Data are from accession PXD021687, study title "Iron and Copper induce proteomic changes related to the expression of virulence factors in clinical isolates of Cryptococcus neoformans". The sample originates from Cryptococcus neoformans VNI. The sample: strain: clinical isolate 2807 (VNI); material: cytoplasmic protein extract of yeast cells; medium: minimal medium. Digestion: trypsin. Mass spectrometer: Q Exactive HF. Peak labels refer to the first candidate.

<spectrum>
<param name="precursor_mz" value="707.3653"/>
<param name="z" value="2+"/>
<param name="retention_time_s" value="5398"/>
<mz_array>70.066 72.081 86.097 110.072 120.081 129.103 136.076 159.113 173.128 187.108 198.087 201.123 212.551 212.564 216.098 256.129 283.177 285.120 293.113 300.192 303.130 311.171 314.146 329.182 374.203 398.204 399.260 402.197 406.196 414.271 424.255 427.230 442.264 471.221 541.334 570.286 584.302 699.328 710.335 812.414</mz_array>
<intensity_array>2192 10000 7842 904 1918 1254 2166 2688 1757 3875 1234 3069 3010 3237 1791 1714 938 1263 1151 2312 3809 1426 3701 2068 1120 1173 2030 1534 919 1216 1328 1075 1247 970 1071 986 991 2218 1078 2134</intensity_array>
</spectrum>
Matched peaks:
* 710.34 = y6
* 216.10 = b3
* 329.18 = b4
* 442.26 = b5
* 541.33 = b6
* 129.10 = y1-H2O
* 198.09 = b3-H2O
* 311.17 = b4-H2O
* 424.26 = b5-H2O
* 414.27 = a5
* 72.08 = immonium V
* 86.10 = immonium L/I
* 136.08 = immonium Y
Likeliest peptide: GGTLLVYGVYEDK
Chance of being right: 90%
Formula: C65H100N14O21 | Calculated mass: 1412.7187 Da | Precursor mass error: -1.9 ppm | Intensity explained: 39% | Backbone bonds with an ion: 5 of 12 | From protein: Chlorophyll synthesis pathway protein BchC (CNAG_01558, J9VU15) | Location: 259-271 | Measured neutral mass: 1412.716 Da | Order taken from the database: G1-T3, G8-K13